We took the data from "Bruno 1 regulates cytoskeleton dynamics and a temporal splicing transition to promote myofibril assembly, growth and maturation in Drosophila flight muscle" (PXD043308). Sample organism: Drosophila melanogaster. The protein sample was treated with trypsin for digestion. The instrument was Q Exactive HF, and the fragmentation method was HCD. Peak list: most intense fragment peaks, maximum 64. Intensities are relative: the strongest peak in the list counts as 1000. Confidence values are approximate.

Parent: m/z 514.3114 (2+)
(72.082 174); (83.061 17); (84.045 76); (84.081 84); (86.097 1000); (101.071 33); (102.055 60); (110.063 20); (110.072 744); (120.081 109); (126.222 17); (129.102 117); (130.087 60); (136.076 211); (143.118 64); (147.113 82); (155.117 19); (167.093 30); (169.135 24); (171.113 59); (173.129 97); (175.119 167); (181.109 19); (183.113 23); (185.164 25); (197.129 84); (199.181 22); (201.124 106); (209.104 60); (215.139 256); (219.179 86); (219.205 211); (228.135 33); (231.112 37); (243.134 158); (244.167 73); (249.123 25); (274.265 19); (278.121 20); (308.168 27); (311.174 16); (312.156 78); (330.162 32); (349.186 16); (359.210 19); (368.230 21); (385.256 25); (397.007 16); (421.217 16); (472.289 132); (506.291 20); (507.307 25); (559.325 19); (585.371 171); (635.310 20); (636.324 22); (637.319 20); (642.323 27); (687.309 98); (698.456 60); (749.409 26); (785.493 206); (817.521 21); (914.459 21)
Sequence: LESILSPIR
Reliability: 0.99
PTMs: none
Formula: C46H82N12O14
Theoretical neutral mass: 1026.6073 Da
Bonds covered: 6 of 8
Source protein: GM02445p (Dmel\CG11679, Q9VXQ8)
Protein positions: 71-79
Residues whose order the peaks leave open: L1-E2, P7-I8
Assigned peaks: imm(E-H2O) = 84.045; imm(L/I) = 86.097; imm(E) = 102.055; internal SI-CO = 173.129; y1 = 175.119; internal SI-H2O = 183.113; internal SI = 201.124; a2 = 215.139; y4-NH3(2+) = 228.135; b2 = 243.134; b3-H2O = 312.156; b3 = 330.162; y3-NH3 = 368.230; y3 = 385.256; y4 = 472.289; y5 = 585.371; y6 = 698.456; y7 = 785.493